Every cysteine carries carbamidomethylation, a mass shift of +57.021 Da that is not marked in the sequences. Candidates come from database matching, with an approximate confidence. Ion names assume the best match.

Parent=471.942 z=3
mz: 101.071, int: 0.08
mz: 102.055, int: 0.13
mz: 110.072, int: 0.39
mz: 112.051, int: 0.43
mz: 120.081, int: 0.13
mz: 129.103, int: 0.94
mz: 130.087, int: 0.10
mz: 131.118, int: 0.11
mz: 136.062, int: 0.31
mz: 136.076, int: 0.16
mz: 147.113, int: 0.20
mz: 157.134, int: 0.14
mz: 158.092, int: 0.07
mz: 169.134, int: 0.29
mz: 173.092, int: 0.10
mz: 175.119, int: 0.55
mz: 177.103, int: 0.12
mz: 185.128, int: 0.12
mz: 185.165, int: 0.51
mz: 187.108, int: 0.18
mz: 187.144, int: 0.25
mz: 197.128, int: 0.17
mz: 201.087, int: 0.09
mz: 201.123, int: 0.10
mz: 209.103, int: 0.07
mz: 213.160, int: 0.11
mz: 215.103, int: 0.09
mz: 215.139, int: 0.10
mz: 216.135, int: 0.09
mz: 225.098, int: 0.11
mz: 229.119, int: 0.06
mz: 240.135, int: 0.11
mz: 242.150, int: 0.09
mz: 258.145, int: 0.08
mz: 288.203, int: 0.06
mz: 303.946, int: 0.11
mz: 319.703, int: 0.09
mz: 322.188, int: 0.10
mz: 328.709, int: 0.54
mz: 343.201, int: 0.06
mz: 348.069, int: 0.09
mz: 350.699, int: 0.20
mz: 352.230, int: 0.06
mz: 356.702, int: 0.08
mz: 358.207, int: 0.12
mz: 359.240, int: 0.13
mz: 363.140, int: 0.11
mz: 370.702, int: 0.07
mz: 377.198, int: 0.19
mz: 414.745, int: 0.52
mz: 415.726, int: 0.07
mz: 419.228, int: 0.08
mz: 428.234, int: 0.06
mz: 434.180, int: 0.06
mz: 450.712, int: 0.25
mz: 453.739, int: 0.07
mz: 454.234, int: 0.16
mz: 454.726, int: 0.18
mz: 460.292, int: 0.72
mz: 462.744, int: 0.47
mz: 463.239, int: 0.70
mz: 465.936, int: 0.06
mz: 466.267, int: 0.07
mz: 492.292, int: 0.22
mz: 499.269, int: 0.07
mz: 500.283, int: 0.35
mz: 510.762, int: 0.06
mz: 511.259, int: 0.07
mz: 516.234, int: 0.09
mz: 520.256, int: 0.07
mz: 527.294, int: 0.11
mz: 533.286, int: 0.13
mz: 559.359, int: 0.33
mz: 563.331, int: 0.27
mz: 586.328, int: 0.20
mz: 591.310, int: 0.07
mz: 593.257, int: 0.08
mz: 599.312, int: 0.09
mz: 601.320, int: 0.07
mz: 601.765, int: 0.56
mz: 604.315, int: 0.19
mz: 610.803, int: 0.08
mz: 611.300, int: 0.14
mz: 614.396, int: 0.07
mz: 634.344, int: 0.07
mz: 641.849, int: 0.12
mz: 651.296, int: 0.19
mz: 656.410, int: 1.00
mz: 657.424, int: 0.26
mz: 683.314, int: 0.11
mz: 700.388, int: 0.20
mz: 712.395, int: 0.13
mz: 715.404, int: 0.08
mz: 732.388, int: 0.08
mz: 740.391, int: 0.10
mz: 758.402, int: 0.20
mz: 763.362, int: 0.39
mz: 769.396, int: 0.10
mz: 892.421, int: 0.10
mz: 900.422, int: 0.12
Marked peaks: [(102.055, "imm(E)"), (129.103, "b2++"), (158.092, "y1-NH3"), (175.119, "y1"), (288.203, "y2"), (319.703, "y6-H2O++"), (328.709, "y6++"), (359.240, "y3"), (370.702, "b7-H2O++"), (414.745, "y8++"), (419.228, "b8-H2O++"), (428.234, "b8++"), (460.292, "y4"), (465.936, "precursor-H2O+++"), (466.267, "precursor-NH3+++"), (559.359, "y5"), (586.328, "b5"), (634.344, "y12-H2O++"), (656.410, "y6"), (740.391, "b7-H2O"), (758.402, "b7")]
Candidate peptides: {"KKAEEATPVTALR": "99%"}
Share of listed intensity explained: 32% | Measured neutral mass: 1412.804 Da

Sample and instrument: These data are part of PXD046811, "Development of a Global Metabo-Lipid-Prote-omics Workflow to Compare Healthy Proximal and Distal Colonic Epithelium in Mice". Sampled organism(s): Mus musculus. Sample conditions: genotype: wild type; health: healthy. Cleaved with trypsin. Spectra were acquired by HCD fragmentation; the instrument was Q Exactive HF-X.